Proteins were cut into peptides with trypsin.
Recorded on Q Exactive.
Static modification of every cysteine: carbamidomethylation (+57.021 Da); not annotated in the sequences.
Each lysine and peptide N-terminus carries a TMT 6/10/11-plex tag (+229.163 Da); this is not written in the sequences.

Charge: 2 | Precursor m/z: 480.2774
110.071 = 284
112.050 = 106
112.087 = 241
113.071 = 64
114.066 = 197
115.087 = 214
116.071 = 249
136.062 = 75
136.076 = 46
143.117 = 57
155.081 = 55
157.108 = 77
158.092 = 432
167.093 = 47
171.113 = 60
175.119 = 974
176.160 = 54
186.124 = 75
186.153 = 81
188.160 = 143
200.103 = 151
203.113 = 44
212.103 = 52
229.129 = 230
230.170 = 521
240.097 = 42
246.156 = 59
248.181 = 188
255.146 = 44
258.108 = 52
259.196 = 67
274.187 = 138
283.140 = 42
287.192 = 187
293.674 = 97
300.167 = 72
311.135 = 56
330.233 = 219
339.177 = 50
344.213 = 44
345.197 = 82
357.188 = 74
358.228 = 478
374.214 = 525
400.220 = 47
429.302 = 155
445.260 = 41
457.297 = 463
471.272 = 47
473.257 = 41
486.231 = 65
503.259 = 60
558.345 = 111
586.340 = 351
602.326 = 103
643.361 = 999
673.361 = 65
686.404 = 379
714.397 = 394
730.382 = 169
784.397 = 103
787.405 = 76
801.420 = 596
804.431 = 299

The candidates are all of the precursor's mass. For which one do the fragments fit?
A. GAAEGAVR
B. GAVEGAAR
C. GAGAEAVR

Best fit: B

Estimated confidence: 99%
Fragment matches: 112.087 (imm. R-NH3) | 143.117 (internal AV-CO) | 157.108 (y1-H2O) | 158.092 (y1-NH3) | 171.113 (internal AV) | 175.119 (y1) | 200.103 (internal GAA) | 229.129 (y2-NH3) | 230.170 (cleaved tag) | 240.097 (internal EGA-H2O) | 246.156 (y2) | 258.108 (internal EGA) | 259.196 (a1) | 287.192 (b1) | 300.167 (y3-NH3) | 330.233 (a2) | 357.188 (y4-NH3) | 358.228 (b2) | 374.214 (y4) | 429.302 (a3) | 457.297 (b3) | 471.272 (parent-H2O++) | 486.231 (y5-NH3) | 503.259 (y5) | 558.345 (a4) | 586.340 (b4) | 602.326 (y6) | 643.361 (b5) | 673.361 (y7) | 686.404 (a6) | 714.397 (b6)